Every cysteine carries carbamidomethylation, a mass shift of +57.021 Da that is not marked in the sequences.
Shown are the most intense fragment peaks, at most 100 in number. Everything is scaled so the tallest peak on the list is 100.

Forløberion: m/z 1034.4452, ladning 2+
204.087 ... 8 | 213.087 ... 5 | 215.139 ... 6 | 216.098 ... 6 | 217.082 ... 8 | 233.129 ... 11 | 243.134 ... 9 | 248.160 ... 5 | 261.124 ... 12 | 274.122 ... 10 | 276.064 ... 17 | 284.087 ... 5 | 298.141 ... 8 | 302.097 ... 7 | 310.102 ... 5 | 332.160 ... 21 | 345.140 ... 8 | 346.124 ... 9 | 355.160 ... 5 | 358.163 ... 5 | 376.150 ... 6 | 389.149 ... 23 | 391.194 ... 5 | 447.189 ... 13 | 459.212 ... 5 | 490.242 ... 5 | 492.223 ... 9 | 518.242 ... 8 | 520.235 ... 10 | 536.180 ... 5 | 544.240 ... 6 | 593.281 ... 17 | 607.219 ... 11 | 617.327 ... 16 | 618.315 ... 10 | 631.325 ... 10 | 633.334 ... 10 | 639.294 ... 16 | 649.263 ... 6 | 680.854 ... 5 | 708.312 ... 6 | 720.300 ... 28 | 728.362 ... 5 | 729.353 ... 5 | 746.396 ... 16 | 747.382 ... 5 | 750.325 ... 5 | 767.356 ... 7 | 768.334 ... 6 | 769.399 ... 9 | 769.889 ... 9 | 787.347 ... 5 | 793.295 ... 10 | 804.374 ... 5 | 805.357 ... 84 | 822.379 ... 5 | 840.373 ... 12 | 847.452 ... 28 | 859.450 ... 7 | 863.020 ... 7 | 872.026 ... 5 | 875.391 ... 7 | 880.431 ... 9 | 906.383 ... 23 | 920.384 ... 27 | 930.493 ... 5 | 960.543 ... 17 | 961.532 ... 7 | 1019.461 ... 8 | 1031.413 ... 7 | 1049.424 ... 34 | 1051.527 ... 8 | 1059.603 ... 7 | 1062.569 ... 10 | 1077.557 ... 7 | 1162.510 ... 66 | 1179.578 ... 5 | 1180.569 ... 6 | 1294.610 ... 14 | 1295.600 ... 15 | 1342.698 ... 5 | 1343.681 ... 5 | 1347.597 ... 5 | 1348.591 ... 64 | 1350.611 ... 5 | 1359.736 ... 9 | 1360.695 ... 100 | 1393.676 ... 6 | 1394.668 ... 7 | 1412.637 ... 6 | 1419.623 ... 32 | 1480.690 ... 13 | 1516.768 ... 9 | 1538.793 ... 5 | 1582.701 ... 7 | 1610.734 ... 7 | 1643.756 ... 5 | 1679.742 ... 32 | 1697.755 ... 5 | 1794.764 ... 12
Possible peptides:
1) ICDPYAWLEDPDSEQ[Deamidated]TK (very strong, 99%)
Formula: C90H130N20O34S; Explained intensity: 53%; Protein match: Prolyl endopeptidase (PREP, P48147); Organism: Homo sapiens; Residues whose order the peaks leave open: I1-C2, S13-Q15, T16-K17
Explained peaks:
213.087  internal-DP
215.139  internal-LE-CO
217.082  internal-SE
233.129  internal-PY-CO
243.134  internal-LE
248.160  y2
261.124  internal-PY
274.122  b2
276.064  internal-CD
332.160  internal-PYA
346.124  internal-SEQ[Deamidated]
358.163  internal-LED
376.150  internal-DPY
389.149  b3
447.189  internal-DPYA
518.242  internal-PYAW
536.180  internal-CDPY
544.240  internal-WLED
593.281  y5
631.325  internal-PYAWL
649.263  b5
708.312  y6
720.300  b6
787.347  y7-H2O
805.357  y7
840.373  y14(2+)
906.383  b7
920.384  y8
1019.461  b8
1031.413  y9-H2O
1049.424  y9
1162.510  y10
1348.591  y11
1419.623  y12
1582.701  y13
1679.742  y14
1794.764  y15

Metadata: This one is from Homo sapiens. Conditions of this sample: run type: fraction series; material: cell lysate tryptic digest; method: 2D SCX-RP UHPLC-MS/MS, long gradients; fraction: SCX 10 mM salt step. The digesting enzyme was trypsin. Fragmented by HCD.